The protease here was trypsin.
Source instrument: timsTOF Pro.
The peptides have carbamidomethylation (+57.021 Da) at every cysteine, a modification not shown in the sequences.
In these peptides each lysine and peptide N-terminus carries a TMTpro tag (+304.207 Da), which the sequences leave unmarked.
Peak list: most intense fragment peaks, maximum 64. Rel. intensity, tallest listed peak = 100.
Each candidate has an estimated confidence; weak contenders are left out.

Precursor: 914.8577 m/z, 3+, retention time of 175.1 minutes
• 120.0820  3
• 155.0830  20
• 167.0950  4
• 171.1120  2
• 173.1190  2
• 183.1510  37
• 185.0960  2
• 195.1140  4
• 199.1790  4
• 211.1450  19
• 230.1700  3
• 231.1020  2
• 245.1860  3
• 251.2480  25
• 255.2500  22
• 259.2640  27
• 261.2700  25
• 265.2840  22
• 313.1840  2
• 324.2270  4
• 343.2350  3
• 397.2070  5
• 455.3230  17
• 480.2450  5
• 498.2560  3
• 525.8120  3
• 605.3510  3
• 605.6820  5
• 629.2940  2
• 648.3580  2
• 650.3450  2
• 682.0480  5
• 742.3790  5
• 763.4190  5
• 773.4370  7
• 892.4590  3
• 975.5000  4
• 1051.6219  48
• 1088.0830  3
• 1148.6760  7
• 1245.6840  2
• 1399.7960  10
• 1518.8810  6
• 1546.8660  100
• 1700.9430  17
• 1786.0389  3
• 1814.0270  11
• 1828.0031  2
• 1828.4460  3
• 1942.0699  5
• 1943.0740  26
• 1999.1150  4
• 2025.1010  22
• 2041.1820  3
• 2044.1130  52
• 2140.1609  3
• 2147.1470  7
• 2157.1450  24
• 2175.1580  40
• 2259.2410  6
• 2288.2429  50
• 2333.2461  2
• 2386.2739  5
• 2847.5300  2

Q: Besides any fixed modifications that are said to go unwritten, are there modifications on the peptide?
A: No, nothing to report.

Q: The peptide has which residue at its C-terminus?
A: L/I, that is, leucine or isoleucine.

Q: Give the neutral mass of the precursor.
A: 2741.551 Da. Working: subtract the proton mass 1.00728 from the m/z, then multiply by 3.

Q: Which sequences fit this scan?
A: CGPKPPPGFPGLETMLPLLL (0.99)

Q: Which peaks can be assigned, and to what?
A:
245.1860 → y2
455.3230 → y4
1051.6219 → b4
1148.6760 → b5
1399.7960 → b8
1546.8660 → b9
1700.9430 → b11
1814.0270 → b12
1943.0740 → b13
2044.1130 → b14
2175.1580 → b15
1088.0830 → b15(2+)
2288.2429 → b16
2157.1450 → b15-H2O
1518.8810 → a9
1786.0389 → a12
155.0830 → int GP
171.1120 → int GL
183.1510 → int LP-CO
195.1140 → int PP
211.1450 → int LP
324.2270 → int LPL
397.2070 → int PGLE
498.2560 → int PGLET
629.2940 → int PGLETM
120.0820 → imm. F

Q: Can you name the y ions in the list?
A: y2 and y4.

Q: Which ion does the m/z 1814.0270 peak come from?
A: The ion b12 accounts for m/z 1814.0270: the first 12 residues (CGPKPPPGFPGL), charge 1+.

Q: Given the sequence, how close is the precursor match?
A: The error is +0.1 ppm relative to the theoretical m/z of 914.8576.

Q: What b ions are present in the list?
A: b4, b5, b8, b9, b11, b12, b13, b14, b15 and b16.